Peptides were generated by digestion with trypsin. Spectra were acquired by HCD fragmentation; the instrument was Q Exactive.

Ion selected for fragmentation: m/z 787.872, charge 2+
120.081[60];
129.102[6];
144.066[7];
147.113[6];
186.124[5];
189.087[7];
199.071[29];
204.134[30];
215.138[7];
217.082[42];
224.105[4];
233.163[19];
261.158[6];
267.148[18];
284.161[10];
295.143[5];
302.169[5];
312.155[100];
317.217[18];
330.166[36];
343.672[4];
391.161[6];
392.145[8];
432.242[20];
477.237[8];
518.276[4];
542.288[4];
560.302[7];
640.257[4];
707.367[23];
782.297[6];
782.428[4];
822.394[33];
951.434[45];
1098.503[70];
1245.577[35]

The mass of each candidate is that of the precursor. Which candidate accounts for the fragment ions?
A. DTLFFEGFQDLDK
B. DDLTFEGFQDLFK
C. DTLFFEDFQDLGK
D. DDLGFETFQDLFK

Answer: C
Ion types: b and y; matched: 8 for A, 1 for B, 13 for C and 1 for D.

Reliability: 0.99
Peaks accounted for: 147.113 [y1]; 204.134 [y2]; 317.217 [y3]; 432.242 [y4]; 560.302 [y5]; 707.367 [y6]; 822.394 [y7]; 951.434 [y8]; 1098.503 [y9]; 1245.577 [y10]; 217.082 [b2]; 330.166 [b3]; 477.237 [b4]; 129.102 [y1-H2O]; 186.124 [y2-H2O]; 542.288 [y5-H2O]; 199.071 [b2-H2O]; 312.155 [b3-H2O]; 189.087 [a2]; 302.169 [a3]; 215.138 [int(TL)]; 233.163 [int(LF-CO)]; 261.158 [int(LF)]; 267.148 [int(FF-CO)]; 295.143 [int(FF)]; 391.161 [int(DFQ)]; 392.145 [int(FED)]; 120.081 [imm. F]